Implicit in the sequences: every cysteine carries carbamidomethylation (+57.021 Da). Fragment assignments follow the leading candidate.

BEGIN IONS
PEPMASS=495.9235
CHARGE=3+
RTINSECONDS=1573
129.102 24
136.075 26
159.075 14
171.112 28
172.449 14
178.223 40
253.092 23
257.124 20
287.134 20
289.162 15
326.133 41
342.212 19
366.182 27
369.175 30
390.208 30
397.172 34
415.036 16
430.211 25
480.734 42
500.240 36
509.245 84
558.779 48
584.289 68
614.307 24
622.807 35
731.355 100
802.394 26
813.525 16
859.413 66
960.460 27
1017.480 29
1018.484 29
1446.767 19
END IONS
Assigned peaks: {"289.162": "y3 +GGR", "390.208": "y4 +T", "584.289": "y6 +GH", "731.355": "y7 +F", "366.182": "y7++", "802.394": "y8 +A", "859.413": "y9 +G", "430.211": "y9++", "960.460": "y10 +T", "480.734": "y10++", "1017.480": "y11 +G", "509.245": "y11++", "558.779": "y12++ +V", "622.807": "y14++ +GA", "500.240": "y11-H2O++", "159.075": "internal GT", "171.112": "internal LG", "287.134": "internal GTGA", "1018.484": "y11 M+1"}
Call: GALGAVGTGAFGHTGGR - confident
Modified residues: none
Elemental formula: C63H100N22O20
Calculated monoisotopic mass: 1484.7484 Da
Error: +0.2 ppm
Bond coverage: 10 of 16
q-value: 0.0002
Observed mass: 1484.749 Da

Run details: The biological source of the sample is Mycolicibacterium smegmatis. Protein cleavage by trypsin. The instrument was Orbitrap Fusion Lumos, and the fragmentation method was HCD.